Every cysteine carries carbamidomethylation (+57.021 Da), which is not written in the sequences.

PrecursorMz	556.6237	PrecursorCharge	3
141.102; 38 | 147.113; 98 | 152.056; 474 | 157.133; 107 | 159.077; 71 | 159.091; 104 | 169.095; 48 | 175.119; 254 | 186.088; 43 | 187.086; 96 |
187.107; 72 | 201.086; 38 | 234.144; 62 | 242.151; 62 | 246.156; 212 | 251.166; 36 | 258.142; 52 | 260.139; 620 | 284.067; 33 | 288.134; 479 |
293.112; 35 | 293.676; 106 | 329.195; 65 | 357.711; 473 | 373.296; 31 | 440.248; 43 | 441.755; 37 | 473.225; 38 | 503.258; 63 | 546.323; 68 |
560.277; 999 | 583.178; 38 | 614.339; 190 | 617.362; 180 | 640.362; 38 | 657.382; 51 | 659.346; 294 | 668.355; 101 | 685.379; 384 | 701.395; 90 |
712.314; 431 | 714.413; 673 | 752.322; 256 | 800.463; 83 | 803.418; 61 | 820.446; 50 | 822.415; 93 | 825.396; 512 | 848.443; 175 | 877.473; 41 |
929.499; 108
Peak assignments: 147.113 -> y1, 546.323 -> y5, 617.362 -> y6, 714.413 -> y7, 357.711 -> y7²⁺, 877.473 -> y8, 258.142 -> y2-NH3
Assignment: [Acetyl]-M[Oxidation]RLNFAYPATGLQK
Certainty: strong, 90%
Not ruled out: none found
Protein match: Small ribosomal subunit protein eS6 (rps-6, Q9NEN6)
Taxon: Caenorhabditis elegans
Observed mass: 1666.849 Da
Order taken from the database: M1-A6, T10-Q13

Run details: The origin of the sample is Caenorhabditis elegans. Recorded for this sample: material: whole worm lysate, RNA bait pulldown; time: gravid adult; medium: NGM plates with E. coli HB101. Digestion of the proteins employed trypsin. Measurements were performed with Q Exactive as the instrument. The peak lists were processed by MaxQuant, which moves fragments of known charge to their 1+ m/z.